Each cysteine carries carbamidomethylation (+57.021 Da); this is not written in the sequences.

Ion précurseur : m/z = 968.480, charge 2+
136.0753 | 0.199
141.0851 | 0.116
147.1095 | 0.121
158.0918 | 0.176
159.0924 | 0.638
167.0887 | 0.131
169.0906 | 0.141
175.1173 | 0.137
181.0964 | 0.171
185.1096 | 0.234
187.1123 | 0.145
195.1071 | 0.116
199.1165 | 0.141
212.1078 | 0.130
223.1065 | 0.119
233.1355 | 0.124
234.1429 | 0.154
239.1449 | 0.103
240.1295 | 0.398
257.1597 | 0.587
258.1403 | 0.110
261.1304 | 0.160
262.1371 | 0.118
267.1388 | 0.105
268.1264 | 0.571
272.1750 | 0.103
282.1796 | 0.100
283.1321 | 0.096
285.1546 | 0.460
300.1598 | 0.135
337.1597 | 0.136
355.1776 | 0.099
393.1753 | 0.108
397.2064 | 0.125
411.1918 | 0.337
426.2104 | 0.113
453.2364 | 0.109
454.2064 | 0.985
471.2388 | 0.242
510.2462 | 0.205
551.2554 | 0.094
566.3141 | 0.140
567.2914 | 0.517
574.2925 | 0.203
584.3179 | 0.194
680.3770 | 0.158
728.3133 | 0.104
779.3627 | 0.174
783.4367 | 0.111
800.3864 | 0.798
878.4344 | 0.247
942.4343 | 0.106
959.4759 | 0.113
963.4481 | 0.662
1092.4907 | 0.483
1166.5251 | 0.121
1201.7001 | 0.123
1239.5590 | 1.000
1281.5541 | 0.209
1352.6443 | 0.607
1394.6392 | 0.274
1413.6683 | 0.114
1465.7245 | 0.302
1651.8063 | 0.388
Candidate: unassigned
Measured neutral mass: 1934.945 Da

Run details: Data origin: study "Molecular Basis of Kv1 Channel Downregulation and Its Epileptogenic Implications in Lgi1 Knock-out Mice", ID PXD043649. In terms of species, the sample is from Mus musculus. The study asks why Kv1 potassium channels are downregulated in Lgi1 knock-out mice, a model of autosomal dominant lateral temporal lobe epilepsy. Kv1.2 complexes were immunoprecipitated from brains or hippocampi of wild type and Lgi1 knock-out juvenile mice in triplicate and analysed by mass spectrometry to compare the Kv1 interactome. Enzymatic digestion was performed using trypsin. Instrument used: Q Exactive.